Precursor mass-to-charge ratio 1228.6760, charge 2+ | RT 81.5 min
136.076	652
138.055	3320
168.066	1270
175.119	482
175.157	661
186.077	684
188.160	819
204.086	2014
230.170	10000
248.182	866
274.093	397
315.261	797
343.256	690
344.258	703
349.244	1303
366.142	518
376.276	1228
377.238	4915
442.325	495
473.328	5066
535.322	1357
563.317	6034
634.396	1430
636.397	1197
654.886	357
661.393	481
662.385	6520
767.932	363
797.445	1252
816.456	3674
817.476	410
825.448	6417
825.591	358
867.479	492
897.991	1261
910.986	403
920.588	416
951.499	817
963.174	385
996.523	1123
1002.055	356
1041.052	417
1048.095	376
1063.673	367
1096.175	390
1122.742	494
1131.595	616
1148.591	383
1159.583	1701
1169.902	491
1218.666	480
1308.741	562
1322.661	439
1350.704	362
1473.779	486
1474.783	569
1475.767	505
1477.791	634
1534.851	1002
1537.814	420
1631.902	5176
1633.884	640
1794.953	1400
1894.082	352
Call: (+229.16)-FWVYPPEK(+229.16)GEEYPK(+229.16), 0.99
Chemical formula: C111[13C]12H177N20[15N]3O29
Monoisotopic mass: 2455.3396 Da
Precursor mass error: -0.9 ppm
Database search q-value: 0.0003
Observed mass: 2455.337 Da
Stretches of unproven order: P6-E7, G9-E11
What each peak is: 376.276 -> y1, 473.328 -> y2, 636.397 -> y3, 951.499 -> y6, 1308.741 -> y7, 654.886 -> y7 2+, 1534.851 -> y9, 767.932 -> y9 2+, 1631.902 -> y10, 816.456 -> y10 2+, 1794.953 -> y11, 897.991 -> y11 2+, 377.238 -> b1, 563.317 -> b2, 662.385 -> b3, 825.448 -> b4, 1148.591 -> b7, 910.986 -> b11 2+, 1041.052 -> b13 2+, 349.244 -> a1, 535.322 -> a2, 634.396 -> a3, 867.479 -> internal PPEK(+229.16)GE, 136.076 -> Imm-Y, 230.170 -> cleaved tag

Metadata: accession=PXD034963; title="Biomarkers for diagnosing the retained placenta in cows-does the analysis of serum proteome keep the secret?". Sample species: Bos taurus. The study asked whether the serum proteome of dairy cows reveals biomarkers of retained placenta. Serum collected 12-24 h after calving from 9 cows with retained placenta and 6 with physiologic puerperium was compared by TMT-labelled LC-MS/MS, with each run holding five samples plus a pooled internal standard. Sample conditions: material: serum; time: 12-24 h after calving; mixed groups: retained placenta and physiologic puerperium samples plus pooled internal standard. Peptides were generated by digestion with trypsin. Measured on Q Exactive.